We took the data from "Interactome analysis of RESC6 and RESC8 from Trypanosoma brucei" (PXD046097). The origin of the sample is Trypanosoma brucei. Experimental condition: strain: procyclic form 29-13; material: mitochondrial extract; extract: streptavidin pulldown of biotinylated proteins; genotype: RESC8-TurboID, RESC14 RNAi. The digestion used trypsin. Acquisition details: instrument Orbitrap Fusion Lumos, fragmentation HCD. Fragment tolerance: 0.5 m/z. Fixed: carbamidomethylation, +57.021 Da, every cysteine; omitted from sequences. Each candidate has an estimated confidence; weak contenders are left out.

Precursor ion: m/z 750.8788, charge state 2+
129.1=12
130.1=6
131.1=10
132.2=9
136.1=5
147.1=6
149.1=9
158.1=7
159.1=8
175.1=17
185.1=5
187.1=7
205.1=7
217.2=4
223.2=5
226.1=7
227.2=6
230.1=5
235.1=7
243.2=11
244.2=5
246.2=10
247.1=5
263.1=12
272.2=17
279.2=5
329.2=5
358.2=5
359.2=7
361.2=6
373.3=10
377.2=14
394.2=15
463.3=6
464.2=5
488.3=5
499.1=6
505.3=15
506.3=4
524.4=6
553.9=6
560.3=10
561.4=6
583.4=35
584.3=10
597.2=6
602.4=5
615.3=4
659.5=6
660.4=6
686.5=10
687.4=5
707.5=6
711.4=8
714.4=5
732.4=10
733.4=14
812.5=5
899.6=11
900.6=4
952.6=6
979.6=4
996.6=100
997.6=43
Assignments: y1 +R at 175.1, y2 +P at 272.2, y3 +T at 373.3, y5 +PL at 583.4, y6 +Q at 711.4, y7 +T at 812.5, y8 +S at 899.6, y9 +P at 996.6, b2 +FD at 263.1, b3 +N at 377.2, b4 +Q at 505.3, b5 +P at 602.4, y1-NH3 at 158.1, y9-NH3 at 979.6, b3-H2O at 359.2, b4-NH3 at 488.3, a2 at 235.1, b4 isotope at 506.3, y8 isotope at 900.6, y9 isotope at 997.6
Sequences that fit:
#1 FDNQPSTQPLTPR 99%
PTMs: none | Monoisotopic mass: 1499.7369 Da | Precursor error: +4.1 ppm | Intensity explained: 52% | Organism: Trypanosoma brucei | Precursor neutral mass: 1499.743 Da | Residues whose order the peaks leave open: F1-D2, P9-L10